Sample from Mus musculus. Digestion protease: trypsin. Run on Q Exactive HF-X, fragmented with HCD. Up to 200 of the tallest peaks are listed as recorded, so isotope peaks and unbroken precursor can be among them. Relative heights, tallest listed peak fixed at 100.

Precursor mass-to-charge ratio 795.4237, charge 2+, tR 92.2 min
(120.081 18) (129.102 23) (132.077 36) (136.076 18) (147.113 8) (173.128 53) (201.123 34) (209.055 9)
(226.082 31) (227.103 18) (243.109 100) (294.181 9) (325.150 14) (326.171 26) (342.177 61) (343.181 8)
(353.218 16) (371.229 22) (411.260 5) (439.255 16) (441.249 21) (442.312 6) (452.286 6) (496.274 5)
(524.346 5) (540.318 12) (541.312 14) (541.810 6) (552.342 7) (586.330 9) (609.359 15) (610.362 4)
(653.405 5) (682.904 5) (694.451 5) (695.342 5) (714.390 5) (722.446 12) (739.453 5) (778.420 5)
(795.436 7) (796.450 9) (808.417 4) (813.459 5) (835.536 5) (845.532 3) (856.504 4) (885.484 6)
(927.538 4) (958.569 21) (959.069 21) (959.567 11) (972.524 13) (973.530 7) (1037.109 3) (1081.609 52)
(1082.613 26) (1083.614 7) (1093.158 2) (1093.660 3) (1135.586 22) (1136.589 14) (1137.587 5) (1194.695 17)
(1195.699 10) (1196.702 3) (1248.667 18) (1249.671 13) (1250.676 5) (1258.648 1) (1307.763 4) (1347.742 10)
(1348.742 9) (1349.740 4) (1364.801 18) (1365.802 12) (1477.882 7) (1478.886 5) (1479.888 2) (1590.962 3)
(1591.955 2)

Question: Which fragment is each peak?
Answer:
- 147.113: y1 +K
- 294.181: y2 +F
- 441.249: y3 +F
- 540.318: y4 +V
- 653.405: y5 +L
- 885.484: y7 +TM
- 972.524: y8 +S
- 1135.586: y9 +Y
- 1248.667: y10 +L
- 1347.742: y11 +V
- 243.109: b2 +NQ
- 342.177: b3 +V
- 129.102: y1-H2O
- 226.082: b2-NH3
- 325.150: b3-NH3
- 120.081: imm(F)
- 136.076: imm(Y)
- 343.181: b3 isotope
- 973.530: y8 isotope
- 1136.589: y9 isotope
- 1137.587: y9 2nd isotope
- 1249.671: y10 isotope
- 1250.676: y10 2nd isotope
- 1348.742: y11 isotope
- 1349.740: y11 2nd isotope

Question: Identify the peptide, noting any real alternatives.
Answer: NQVLYSTMLVFFK 0.99